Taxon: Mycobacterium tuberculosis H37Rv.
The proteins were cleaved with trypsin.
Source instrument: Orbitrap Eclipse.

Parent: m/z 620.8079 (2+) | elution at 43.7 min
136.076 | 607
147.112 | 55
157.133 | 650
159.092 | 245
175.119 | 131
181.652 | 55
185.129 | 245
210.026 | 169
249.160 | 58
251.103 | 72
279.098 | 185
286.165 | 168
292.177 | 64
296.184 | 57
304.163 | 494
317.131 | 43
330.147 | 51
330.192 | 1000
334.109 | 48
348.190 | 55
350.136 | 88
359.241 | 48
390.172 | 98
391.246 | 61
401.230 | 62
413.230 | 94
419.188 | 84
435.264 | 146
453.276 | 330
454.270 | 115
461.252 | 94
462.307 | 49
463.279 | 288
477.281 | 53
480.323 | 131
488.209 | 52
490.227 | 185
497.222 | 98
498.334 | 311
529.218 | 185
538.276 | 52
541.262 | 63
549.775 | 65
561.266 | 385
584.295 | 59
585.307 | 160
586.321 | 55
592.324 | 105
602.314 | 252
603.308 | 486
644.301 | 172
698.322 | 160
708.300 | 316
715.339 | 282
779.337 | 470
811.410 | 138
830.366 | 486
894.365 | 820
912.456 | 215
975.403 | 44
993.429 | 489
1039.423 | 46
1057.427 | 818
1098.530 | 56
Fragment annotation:
147.112: y1 +K
698.322: y6
811.410: y7 +I
912.456: y8 +T
1098.530: y9 +W
549.775: y9(2+)
541.262: y9-NH3(2+)
159.092: W immonium
Candidate peptides:
1. AAWTIDQHGNK (90%)
Modified residues: none | Precursor error: +1.3 ppm | Share of listed intensity explained: 8% | Cleavages seen: 5 of 10 | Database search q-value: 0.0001 | Order taken from the database: D6-N10
Likely co-fragmented peptide: ALYDAM[+15.9949]AADER (2+), giving y1 175.119, b2 185.129, y2 304.163, b3 348.190, y3 419.188, y4 490.227, y5 561.266, y6 708.300, y7 779.337, y8 894.365, y9 1057.427